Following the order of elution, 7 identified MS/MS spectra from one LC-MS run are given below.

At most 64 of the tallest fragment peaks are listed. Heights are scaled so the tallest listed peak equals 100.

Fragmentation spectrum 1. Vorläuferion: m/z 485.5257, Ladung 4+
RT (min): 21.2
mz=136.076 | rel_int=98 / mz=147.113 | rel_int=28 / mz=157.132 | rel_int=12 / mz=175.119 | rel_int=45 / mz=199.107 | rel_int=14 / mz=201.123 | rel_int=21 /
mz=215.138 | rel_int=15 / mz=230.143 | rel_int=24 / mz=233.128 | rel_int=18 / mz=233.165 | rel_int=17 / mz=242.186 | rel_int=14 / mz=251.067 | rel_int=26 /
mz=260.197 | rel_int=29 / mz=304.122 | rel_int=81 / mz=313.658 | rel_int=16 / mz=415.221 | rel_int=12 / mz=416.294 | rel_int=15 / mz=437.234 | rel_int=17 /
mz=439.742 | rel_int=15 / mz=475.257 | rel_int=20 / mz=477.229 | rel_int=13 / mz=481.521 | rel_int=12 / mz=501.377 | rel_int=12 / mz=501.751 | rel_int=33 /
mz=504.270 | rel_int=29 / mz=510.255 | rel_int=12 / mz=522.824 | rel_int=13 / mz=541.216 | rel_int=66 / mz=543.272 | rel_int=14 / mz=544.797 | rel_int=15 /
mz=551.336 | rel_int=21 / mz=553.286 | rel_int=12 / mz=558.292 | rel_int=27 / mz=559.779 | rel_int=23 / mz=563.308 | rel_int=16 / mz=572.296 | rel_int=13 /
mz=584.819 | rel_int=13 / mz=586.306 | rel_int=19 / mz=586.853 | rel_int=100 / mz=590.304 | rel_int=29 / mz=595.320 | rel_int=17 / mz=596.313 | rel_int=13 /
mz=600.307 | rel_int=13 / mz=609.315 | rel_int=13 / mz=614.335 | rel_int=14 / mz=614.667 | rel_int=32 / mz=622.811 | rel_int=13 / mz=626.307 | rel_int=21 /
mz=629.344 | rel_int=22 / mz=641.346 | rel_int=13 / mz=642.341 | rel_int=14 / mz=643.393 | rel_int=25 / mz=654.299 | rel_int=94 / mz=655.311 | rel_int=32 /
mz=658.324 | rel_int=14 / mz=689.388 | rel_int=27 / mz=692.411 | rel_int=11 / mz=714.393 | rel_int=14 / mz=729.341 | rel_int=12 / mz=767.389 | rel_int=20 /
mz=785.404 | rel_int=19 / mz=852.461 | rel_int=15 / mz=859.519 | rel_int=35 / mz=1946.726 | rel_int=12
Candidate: M(ox)GHAGAIIAGGKGTAELKIK
Certainty: high, 99%
Modifications: oxidation on M1
Formula: C84H147N25O25S
Cleavages seen: 10 of 19
Peak identities:
586.853,y12(2+)
654.299,b7
541.216,b6
859.519,y8
590.304,b7-CH4SO
260.197,y2
147.113,y1
643.393,y13(2+)
626.307,a7
551.336,y11(2+)
767.389,b8
437.234,b15(3+)
242.186,y2-H2O
522.824,y10(2+)
415.221,internal TAEL
501.377,y4

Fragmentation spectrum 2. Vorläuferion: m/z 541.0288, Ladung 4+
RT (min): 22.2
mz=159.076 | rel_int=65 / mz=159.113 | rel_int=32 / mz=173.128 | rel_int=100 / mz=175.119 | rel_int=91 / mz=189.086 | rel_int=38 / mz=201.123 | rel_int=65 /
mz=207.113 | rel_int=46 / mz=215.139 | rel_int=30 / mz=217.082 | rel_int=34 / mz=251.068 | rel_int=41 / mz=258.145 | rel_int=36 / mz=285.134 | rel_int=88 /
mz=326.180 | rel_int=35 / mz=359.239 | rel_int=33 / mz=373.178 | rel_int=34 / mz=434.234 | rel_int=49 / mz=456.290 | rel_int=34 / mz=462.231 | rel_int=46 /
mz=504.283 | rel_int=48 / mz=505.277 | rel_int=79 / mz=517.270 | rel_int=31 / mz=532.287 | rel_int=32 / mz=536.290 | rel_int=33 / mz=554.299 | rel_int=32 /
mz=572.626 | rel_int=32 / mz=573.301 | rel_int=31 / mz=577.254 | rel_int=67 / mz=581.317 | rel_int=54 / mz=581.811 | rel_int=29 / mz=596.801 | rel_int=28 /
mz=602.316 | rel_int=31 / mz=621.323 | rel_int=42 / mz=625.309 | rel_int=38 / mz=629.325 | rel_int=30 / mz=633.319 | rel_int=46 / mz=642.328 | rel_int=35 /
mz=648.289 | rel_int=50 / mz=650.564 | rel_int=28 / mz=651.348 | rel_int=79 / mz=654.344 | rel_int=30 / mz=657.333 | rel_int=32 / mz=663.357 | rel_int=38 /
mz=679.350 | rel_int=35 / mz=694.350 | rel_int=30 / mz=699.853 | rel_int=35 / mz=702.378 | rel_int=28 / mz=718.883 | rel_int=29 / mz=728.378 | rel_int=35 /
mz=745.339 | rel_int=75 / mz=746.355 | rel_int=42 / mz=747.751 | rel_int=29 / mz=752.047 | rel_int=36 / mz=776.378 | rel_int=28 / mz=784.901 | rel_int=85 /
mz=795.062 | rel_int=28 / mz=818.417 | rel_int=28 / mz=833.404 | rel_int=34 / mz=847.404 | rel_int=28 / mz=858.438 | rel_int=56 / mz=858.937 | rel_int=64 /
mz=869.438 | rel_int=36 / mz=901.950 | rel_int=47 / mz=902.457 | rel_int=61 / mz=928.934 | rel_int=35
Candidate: SAVTSFDQSQLKHVETQQK
Certainty: high, 99%
Modifications: none
Formula: C92H149N27O33
Cleavages seen: 9 of 18
Peak identities:
784.901,y13(2+)
159.076,b2
858.937,y14(2+)+i
902.457,y15(2+)+i
858.438,y14(2+)
504.283,y4
901.950,y15(2+)
633.319,y5
663.357,y11(2+)
258.145,b3
869.438,y7
572.626,y14(3+)
718.883,y12-NH3(2+)
776.378,y13-NH3(2+)

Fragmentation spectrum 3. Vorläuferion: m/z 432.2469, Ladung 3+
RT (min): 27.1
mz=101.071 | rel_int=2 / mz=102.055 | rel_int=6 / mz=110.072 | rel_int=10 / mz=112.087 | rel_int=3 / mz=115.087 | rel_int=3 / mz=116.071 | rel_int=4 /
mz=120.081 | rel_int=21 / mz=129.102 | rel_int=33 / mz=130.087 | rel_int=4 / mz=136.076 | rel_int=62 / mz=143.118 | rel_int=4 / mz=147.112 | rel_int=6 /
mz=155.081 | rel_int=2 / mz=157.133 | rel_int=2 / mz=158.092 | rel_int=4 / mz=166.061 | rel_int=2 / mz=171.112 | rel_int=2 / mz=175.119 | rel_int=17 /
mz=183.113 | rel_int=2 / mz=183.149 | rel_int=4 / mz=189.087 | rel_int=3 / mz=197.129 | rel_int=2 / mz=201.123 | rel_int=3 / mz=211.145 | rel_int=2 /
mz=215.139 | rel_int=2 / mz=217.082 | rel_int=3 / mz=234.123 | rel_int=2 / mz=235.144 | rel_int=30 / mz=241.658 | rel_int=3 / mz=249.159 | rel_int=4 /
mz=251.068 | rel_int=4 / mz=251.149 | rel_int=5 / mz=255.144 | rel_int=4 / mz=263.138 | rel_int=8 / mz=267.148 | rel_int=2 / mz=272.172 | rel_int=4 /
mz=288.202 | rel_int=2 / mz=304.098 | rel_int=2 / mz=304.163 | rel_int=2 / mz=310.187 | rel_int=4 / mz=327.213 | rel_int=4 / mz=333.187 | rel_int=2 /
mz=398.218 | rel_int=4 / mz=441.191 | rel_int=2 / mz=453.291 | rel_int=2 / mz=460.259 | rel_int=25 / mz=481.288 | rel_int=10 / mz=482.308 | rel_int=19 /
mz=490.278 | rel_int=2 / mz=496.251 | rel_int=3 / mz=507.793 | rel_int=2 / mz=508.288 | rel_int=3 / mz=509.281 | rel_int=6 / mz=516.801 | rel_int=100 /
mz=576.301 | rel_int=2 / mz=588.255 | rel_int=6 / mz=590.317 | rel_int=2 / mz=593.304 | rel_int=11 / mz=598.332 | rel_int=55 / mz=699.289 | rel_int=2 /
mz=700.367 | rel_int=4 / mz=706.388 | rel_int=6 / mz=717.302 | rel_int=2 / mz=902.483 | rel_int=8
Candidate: VYLGRLPYGTR
Certainty: high, 99%
Modifications: none
Formula: C60H95N17O15
Cleavages seen: 8 of 10
Peak identities:
516.801,y9(2+)
136.076,Imm-Y
598.332,y10(2+)
235.144,a2
460.259,y8(2+)
175.119,y1
593.304,y5
263.138,b2
902.483,y8-NH3
706.388,y6
158.092,y1-NH3
183.149,internal LP-CO
327.213,internal LGR
143.118,internal LG-CO
112.087,Imm-R-NH3
496.251,y4
508.288,y9-NH3(2+)
333.187,y3
211.145,internal LP
490.278,internal YLGR
507.793,y9-H2O(2+)
171.112,internal LG

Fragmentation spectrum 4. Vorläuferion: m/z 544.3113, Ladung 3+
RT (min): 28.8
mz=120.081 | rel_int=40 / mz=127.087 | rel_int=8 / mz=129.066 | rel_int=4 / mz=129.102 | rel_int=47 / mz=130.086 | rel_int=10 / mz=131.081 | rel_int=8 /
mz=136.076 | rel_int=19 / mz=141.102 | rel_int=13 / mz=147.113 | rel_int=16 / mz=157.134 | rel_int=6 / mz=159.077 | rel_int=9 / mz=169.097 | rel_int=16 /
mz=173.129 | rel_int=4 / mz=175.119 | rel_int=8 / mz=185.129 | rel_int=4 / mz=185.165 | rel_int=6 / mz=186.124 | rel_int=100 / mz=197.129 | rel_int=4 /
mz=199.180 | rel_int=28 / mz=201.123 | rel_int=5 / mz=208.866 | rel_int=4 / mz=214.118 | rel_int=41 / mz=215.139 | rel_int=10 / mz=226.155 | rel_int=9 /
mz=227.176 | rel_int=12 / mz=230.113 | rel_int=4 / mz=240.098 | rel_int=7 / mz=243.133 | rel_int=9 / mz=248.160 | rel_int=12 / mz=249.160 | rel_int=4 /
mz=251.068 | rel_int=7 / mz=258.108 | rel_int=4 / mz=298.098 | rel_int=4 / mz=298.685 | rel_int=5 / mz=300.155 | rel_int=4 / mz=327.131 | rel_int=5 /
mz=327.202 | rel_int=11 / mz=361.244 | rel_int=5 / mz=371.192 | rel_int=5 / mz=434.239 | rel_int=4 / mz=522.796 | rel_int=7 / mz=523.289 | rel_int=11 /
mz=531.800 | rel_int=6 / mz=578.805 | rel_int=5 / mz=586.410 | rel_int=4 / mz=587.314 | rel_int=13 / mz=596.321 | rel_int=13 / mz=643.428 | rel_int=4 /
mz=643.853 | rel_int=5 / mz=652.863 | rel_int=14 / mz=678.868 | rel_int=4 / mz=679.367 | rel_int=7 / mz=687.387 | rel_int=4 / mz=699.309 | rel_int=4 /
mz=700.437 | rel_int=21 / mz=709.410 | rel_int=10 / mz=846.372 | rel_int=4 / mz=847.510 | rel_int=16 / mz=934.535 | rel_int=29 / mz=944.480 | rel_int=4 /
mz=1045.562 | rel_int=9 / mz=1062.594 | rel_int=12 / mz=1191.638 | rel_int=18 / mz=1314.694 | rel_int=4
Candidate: NVIIEQSFGGPKITK
Certainty: high, 99%
Modifications: none
Formula: C74H123N19O22
Cleavages seen: 10 of 14
Peak identities:
186.124,a2
129.102,y1-H2O
214.118,b2
120.081,Imm-F
934.535,y9
199.180,internal II-CO
700.437,y7
1191.638,y11
147.113,y1
847.510,y8
652.863,y12(2+)
596.321,y11(2+)
587.314,y11-H2O(2+)
227.176,internal II
1062.594,y10
248.160,y2
523.289,y10-NH3(2+)
327.202,b3
215.139,internal IT
709.410,y13(2+)
130.086,y1-NH3
1045.562,y10-NH3
243.133,internal IE
226.155,internal PK
240.098,internal EQ-H2O
522.796,y10-H2O(2+)
531.800,y10(2+)
643.853,y12-H2O(2+)
371.192,internal IEQ
361.244,y3
258.108,internal EQ
230.113,internal EQ-CO
197.129,internal IT-H2O

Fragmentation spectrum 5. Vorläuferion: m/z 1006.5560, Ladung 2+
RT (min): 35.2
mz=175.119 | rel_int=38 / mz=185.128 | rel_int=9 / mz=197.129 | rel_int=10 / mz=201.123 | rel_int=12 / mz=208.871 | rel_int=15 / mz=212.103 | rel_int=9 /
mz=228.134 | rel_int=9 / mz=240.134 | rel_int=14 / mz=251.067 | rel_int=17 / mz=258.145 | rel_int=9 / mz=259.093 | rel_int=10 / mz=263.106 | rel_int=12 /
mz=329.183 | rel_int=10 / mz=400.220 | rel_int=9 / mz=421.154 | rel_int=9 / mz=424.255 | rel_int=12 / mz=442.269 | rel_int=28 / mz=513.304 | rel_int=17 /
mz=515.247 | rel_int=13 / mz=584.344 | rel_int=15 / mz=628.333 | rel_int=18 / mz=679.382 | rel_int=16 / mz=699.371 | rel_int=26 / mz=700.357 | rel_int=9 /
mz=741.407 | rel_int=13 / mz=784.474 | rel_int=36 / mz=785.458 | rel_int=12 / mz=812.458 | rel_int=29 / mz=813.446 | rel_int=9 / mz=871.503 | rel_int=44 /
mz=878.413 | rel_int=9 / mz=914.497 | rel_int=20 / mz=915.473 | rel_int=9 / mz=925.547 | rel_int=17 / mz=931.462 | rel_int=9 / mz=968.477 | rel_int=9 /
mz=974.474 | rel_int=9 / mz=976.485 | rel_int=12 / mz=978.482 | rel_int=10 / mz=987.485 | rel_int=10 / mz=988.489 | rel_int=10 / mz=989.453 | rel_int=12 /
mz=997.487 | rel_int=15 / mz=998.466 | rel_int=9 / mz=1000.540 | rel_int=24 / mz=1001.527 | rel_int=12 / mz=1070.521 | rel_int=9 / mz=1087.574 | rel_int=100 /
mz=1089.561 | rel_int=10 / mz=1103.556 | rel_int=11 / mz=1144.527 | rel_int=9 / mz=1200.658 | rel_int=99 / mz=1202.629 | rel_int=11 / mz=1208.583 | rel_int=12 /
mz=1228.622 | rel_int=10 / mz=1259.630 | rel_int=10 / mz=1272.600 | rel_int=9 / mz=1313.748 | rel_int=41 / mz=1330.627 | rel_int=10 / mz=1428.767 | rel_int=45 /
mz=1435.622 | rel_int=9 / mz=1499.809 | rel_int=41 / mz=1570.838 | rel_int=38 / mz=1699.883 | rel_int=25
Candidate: ALKEAADIISESPSALQLR
Certainty: high, 99%
Modifications: none
Formula: C87H150N24O30
Cleavages seen: 12 of 18
Peak identities:
1087.574,y10
1200.658,y11
1428.767,y13
871.503,y8
1499.809,y14
1313.748,y12
1570.838,y15
175.119,y1
784.474,y7
812.458,b8
442.269,b4
699.371,b7
1699.883,y16
1000.540,y9
914.497,y17(2+)
513.304,b5
925.547,b9
584.344,b6
240.134,internal KE-H2O
741.407,y14-H2O(2+)
201.123,internal IS
424.255,b4-H2O
1228.622,b12
329.183,internal KEA
185.128,b2
400.220,internal KEAA
258.145,internal KE

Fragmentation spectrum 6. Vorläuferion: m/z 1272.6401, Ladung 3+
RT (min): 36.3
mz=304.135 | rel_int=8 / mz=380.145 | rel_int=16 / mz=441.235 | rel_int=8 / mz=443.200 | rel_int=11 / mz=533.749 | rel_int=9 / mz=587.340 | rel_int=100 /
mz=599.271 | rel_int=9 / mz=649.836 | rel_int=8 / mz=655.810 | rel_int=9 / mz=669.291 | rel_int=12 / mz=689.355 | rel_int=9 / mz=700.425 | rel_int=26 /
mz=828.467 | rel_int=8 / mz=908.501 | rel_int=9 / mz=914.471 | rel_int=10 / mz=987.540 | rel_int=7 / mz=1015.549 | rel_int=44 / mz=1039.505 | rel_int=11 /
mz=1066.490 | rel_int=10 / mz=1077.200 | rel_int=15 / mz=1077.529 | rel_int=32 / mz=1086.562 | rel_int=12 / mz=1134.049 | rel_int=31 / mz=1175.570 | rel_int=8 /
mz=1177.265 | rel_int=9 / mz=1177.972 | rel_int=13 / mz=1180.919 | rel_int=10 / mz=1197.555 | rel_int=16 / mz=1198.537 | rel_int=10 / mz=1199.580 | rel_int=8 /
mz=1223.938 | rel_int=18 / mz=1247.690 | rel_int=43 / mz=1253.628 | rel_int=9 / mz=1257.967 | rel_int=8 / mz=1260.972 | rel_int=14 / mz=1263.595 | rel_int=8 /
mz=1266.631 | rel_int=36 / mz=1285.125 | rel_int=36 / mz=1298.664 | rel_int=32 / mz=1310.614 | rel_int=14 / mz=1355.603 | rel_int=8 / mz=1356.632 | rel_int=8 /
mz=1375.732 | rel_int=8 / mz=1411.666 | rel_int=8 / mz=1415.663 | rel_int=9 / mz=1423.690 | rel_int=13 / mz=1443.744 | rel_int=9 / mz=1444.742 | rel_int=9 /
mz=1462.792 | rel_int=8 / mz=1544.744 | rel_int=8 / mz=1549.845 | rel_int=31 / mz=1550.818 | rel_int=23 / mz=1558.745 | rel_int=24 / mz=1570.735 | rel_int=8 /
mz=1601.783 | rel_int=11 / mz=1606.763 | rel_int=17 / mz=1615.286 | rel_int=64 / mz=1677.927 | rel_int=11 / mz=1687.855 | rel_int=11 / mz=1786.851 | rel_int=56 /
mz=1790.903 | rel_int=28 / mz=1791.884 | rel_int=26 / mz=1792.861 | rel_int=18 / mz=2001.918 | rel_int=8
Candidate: NGDRPESPNVMIIFTDGGTHKSSKPYSTVLPTLEK
Certainty: fairly high, 90%
Modifications: none
Formula: C167H267N45O55S
Cleavages seen: 14 of 34
Peak identities:
587.340,y5
1615.286,b30(2+)
1786.851,b16
1015.549,y19(2+)
1247.690,y11
1266.631,prec-H2O(3+)
1285.125,b24(2+)
1134.049,b21(2+)
1549.845,y14
700.425,y6
1558.745,b29(2+)
1606.763,b30-NH3(2+)
1310.614,b12
1423.690,b13
669.291,b6
1677.927,y15
443.200,b4
1066.490,b10
655.810,b12(2+)
599.271,b11(2+)
533.749,b10(2+)
2001.918,b19
1375.732,y25(2+)
1462.792,y13
441.235,internal PTLE

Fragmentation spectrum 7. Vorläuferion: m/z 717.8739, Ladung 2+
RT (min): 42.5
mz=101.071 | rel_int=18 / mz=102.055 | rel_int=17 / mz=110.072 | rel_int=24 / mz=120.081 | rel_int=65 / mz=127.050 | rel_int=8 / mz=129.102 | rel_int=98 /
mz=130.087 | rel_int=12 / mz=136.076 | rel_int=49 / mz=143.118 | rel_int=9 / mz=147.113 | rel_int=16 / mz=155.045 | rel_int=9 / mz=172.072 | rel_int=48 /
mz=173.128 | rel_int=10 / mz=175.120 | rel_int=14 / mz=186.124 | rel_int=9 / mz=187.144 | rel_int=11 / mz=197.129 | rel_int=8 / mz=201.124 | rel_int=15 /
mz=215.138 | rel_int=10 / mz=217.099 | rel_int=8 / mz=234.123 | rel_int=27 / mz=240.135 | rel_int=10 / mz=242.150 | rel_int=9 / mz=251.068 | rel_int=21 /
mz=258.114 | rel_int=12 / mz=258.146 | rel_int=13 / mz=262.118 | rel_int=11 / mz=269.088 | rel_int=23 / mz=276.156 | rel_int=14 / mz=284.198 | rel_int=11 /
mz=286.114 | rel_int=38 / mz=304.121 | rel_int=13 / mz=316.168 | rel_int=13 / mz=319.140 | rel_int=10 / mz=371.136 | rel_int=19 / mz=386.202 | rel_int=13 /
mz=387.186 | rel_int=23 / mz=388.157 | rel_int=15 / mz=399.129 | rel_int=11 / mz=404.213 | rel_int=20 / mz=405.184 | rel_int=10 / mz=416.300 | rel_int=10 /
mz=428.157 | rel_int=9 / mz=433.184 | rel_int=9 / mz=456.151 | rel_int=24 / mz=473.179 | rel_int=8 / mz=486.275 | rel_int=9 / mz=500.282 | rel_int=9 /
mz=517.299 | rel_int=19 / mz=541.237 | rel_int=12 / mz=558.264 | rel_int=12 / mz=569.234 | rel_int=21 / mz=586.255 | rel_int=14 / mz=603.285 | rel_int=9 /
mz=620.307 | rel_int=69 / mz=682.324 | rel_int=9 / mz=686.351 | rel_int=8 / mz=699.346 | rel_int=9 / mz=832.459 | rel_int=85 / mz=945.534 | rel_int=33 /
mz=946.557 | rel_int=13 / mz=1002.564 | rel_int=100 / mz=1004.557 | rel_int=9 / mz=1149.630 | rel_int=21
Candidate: GNNFGLLVCLQEK
Certainty: fairly high, 90%
Peak identities:
1002.564,y9
129.102,y1-H2O
832.459,y7
620.307,y5
120.081,Imm-F
172.072,b2
286.114,b3
945.534,y8
234.123,internal NF-CO
387.186,y3-NH3
269.088,b3-NH3
1149.630,y10
404.213,y3
517.299,y4
101.071,Imm-Q
102.055,Imm-E
147.113,y1
586.255,b6-NH3
276.156,y2
386.202,y3-H2O
258.146,y2-H2O
316.168,internal LVC
130.087,y1-NH3
262.118,internal NF
284.198,internal GLL
319.140,internal NFG
699.346,b7-NH3
242.150,internal LQ
155.045,b2-NH3
433.184,b4
603.285,b6
473.179,b5-NH3
217.099,internal CL

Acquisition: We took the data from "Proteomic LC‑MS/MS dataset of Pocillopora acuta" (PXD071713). Organism(s): Pocillopora acuta. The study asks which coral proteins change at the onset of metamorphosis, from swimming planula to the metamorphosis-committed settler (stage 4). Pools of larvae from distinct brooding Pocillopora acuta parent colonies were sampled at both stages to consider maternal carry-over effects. Recorded for this sample: material: whole larvae (pool of 10); time: planula larva. The sample was digested using trypsin. The instrument in this experiment was Q Exactive HF; ions were fragmented by HCD.